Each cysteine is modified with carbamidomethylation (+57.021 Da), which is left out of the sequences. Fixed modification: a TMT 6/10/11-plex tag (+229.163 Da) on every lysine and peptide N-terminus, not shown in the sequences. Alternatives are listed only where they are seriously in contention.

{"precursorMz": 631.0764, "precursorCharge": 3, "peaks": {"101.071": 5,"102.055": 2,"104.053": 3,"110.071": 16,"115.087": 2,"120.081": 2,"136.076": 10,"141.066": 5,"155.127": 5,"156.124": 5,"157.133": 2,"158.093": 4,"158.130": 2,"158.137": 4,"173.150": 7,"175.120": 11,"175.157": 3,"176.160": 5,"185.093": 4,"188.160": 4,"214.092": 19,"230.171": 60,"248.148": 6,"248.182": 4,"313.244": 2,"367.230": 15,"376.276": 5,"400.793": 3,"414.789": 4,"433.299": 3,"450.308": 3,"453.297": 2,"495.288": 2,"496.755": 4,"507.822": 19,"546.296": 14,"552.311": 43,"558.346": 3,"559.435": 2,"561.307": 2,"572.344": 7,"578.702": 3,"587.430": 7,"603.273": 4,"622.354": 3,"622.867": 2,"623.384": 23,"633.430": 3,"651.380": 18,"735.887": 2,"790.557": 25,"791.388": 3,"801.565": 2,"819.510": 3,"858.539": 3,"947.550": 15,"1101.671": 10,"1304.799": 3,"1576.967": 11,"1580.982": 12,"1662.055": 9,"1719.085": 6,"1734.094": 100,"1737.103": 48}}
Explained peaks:
230.171: cleaved tag
790.557: y3
1101.671: b7
587.430: b1
376.276: y1
433.299: y2
1304.799: y9
453.297: y4(2+)
801.565: b3
559.435: a1
Possible peptides:
1. KLTGGADKGK - very likely, 90%
Calculated mass: 1890.2074 Da | Error: -0.0 ppm | Matched intensity: 19% | Source protein: Nuclear protein localization protein 4 homolog (NPLOC4, Q8TAT6) | Residues: 170-179 | Neutral mass: 1890.207 Da | Residues whose order the peaks leave open: L2-T3, G4-A6

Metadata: Source organism: Homo sapiens. Experimental condition: strain: iPSC line with NKX2-1 GFP and SFTPC tdTomato reporters; material: iPSC-derived alveolar epithelial type 2 cells; genotype: doxycycline-inducible KRAS G12D in AAVS1; extract: whole proteome; tmt mix: doxycycline vs vehicle. The digesting enzyme was trypsin. These spectra were measured on Q Exactive HF-X. Fragment m/z values are singly charged equivalents where a charge could be assigned, and as recorded otherwise.